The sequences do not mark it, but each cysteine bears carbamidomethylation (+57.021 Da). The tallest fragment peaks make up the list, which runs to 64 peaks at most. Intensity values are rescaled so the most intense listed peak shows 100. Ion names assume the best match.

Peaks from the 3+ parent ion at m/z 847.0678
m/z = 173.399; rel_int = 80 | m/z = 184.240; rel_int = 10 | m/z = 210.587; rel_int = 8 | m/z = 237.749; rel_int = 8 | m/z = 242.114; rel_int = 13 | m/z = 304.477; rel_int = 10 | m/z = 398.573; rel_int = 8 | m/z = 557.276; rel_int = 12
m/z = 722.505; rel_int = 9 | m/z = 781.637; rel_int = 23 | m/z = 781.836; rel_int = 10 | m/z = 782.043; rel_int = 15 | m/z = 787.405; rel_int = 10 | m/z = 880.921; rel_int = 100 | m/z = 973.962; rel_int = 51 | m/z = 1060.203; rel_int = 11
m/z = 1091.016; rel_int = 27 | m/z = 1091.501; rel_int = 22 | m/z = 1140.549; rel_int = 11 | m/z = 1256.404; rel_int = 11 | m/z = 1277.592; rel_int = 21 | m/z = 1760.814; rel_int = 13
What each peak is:
- 1277.592: y(10)
- 1760.814: y(15)
- 880.921: y(15)++
- 973.962: y(16)++ +W
- 1091.016: y(18)++ +SF
- 1140.549: y(19)++ +V
- 242.114: b(3)-H2O
First choice: GTTVSFWPDASIFDEVEFQAHR - 0.60

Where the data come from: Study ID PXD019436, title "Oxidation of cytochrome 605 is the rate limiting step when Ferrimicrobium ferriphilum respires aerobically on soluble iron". Sample source (organism): Ferrimicrobium acidiphilum DSM 19497. Experimental condition: run type: fraction series; strain: DSM 19497; material: cells; fraction: basic reverse phase fraction 01. Proteins were proteolysed with trypsin. How were the spectra acquired? On Orbitrap Fusion, using HCD.